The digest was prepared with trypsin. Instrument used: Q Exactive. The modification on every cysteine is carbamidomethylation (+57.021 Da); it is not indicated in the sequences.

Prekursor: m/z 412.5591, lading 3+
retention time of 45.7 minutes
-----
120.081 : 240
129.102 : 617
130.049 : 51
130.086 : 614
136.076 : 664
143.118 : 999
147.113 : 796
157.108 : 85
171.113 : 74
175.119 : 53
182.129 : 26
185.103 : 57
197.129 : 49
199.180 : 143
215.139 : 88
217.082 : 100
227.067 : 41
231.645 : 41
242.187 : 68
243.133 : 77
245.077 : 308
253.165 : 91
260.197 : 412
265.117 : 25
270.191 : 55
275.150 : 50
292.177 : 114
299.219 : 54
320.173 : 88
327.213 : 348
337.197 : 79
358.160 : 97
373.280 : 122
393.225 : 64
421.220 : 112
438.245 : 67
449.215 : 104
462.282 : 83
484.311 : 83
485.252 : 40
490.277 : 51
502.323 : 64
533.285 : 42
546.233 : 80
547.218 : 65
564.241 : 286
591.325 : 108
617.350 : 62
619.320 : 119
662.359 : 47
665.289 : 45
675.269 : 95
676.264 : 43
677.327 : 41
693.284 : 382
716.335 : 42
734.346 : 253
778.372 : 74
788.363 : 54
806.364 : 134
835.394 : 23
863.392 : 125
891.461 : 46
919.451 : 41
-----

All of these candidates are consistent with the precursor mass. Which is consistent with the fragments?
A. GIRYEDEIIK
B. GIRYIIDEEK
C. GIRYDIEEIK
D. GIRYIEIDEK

Selected: A, GIRYEDEIIK. Matched ions (b and y): 12 for A, 5 for B, 6 for C and 5 for D.

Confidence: 0.99
Identified fragments: 147.11: y1, 260.20: y2, 373.28: y3, 502.32: y4, 617.35: y5, 533.29: y8²⁺, 171.11: b2, 327.21: b3, 490.28: b4, 619.32: b5, 734.35: b6, 863.39: b7, 129.10: y1-H2O, 130.09: y1-NH3, 242.19: y2-H2O, 484.31: y4-H2O, 716.34: b6-H2O, 143.12: a2, 299.22: a3, 462.28: a4, 591.33: a5, 835.39: a7, 215.14: internal EI-CO, 217.08: internal ED-CO, 227.07: internal ED-H2O, 243.13: internal EI, 245.08: internal ED, 270.19: internal IR, 292.18: internal RY-CO, 320.17: internal RY, 358.16: internal DEI, 449.22: internal RYE, 564.24: internal RYED, 136.08: imm Y